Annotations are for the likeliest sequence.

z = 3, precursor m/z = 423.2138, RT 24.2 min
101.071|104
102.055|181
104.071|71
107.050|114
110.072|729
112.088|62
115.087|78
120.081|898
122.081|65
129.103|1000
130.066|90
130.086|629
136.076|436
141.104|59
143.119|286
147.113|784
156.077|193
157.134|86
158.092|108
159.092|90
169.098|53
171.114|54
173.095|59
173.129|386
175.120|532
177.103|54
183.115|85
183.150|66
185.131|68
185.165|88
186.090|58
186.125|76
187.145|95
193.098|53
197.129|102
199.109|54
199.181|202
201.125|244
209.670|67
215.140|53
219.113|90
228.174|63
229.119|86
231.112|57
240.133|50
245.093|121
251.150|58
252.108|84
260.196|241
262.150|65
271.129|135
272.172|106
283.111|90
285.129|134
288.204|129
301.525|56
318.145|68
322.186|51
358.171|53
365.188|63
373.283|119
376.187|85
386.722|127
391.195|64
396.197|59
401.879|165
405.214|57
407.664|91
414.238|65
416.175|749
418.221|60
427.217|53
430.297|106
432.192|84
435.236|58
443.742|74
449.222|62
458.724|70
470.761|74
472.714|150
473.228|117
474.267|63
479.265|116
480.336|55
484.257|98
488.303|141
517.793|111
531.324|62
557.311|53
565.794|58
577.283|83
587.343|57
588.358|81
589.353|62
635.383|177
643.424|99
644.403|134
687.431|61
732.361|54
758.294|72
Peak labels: 110.07: imm(H) | 120.08: imm(F) | 129.10: y1-H2O | 130.09: y1-NH3 | 136.08: imm(Y) | 147.11: y1 | 187.15: y3++ | 260.20: y2 | 283.11: a2 | 318.15: b3-CH4SO | 373.28: y3 | 376.19: internal FDL | 386.72: y6++ | 401.88: parent-CH4SO+++ | 432.19: b4-CH4SO | 435.24: y7-NH3++ | 443.74: y7++ | 479.27: y8++ | 488.30: y4 | 635.38: y5
Peptide call: M(ox)YANHFDLLK (99%)
PTMs: oxidation on M1 | Mass error: +10.1 ppm | Matched intensity: 42% | Backbone bonds with an ion: 8 of 9 | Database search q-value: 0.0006 | From protein: Flavin-containing monooxygenase 1 (FMO1, Q01740) | Protein positions: 93-102

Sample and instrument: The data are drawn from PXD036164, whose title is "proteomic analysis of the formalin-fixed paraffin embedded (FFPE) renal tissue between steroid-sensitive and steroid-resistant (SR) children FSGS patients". Species of origin: Homo sapiens. The sample: material: kidney biopsy, formalin-fixed paraffin-embedded; clinical group: focal segmental glomerulosclerosis (children). The protein sample was treated with trypsin for digestion. Instrument = Q Exactive HF; fragmentation = HCD.